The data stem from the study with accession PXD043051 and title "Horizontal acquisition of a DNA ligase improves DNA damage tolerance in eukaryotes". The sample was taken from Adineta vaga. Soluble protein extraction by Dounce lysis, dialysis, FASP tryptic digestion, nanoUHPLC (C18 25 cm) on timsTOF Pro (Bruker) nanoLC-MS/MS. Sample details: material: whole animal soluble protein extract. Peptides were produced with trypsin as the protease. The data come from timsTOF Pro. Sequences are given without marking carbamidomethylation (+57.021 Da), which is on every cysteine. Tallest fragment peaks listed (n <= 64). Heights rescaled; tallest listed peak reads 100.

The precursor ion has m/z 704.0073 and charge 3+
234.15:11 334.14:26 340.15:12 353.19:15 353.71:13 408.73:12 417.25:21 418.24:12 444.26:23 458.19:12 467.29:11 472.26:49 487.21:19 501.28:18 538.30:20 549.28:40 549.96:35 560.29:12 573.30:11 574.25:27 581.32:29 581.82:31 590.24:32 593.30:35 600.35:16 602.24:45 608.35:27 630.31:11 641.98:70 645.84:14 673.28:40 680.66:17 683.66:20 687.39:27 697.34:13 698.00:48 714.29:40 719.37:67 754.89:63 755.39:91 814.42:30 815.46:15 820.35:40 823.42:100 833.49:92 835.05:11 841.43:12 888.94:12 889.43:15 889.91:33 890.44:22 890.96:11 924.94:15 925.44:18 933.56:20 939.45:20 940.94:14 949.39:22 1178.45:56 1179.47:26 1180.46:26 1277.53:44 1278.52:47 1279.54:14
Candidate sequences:
#1 ADFMHAFENDVKPAFGVSK [very high, 99%]
Mass error: +0.5 ppm | Matched intensity: 65% | Measured neutral mass: 2109.000 Da | Order taken from the database: A1-D2, N9-D10, A14-K19
Annotated peaks: 334.14 b3, 353.19 y7^2, 408.73 y8-17^2, 417.25 y8^2, 444.26 internal KPAF, 458.19 internal ENDV, 472.26 internal PAFGV, 487.21 internal FMHA, 574.25 a5, 581.32 y11^2, 581.82 y11^2 iso1, 602.24 b5, 608.35 y6, 641.98 y17^3, 645.84 y12^2, 673.28 b6, 687.39 y7-18, 698.00 precursor-18^3, 719.37 y13^2, 754.89 y14^2, 755.39 y14^2 iso1, 814.42 y15-18^2, 820.35 b7, 823.42 y15^2, 833.49 y8, 888.94 y16^2, 949.39 b8, 1178.45 b10, 1277.53 b11, 1278.52 b11 iso1